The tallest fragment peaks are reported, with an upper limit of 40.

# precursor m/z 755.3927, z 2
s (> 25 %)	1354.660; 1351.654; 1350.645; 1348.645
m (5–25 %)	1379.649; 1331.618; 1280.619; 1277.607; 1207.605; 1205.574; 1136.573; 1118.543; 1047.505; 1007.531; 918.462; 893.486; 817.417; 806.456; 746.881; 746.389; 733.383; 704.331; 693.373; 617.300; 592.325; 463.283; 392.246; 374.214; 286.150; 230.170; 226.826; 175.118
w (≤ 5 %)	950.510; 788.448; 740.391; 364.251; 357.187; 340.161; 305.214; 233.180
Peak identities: 175.118 y1 +R, 374.214 y3 +AQ, 617.300 y6 +GGE, 704.331 y7 +S, 817.417 y8 +L, 918.462 y9 +T, 1047.505 y10 +E, 1118.543 y11 +A, 392.246 b1 +(+304.21)-S, 463.283 b2 +A, 592.325 b3 +E, 693.373 b4 +T, 806.456 b5 +L, 893.486 b6 +S, 950.510 b7 +G, 1007.531 b8 +G, 1136.573 b9 +E, 1207.605 b10 +A, 286.150 y2-NH3, 357.187 y3-NH3, 788.448 b5-H2O, 364.251 a1, 746.389 p-H2O^2, 746.881 p-NH3^2, 305.214 tag ion
What it could be:
1) (+304.21)-SAETLSGGEAQR (prob. 0.99)
Share of listed intensity explained: 37% | Bonds covered: 11 of 11 | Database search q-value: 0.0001 | Precursor neutral mass: 1508.771 Da | Order taken from the database: none

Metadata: Digestion protease: trypsin. Instrument = Orbitrap Fusion Lumos.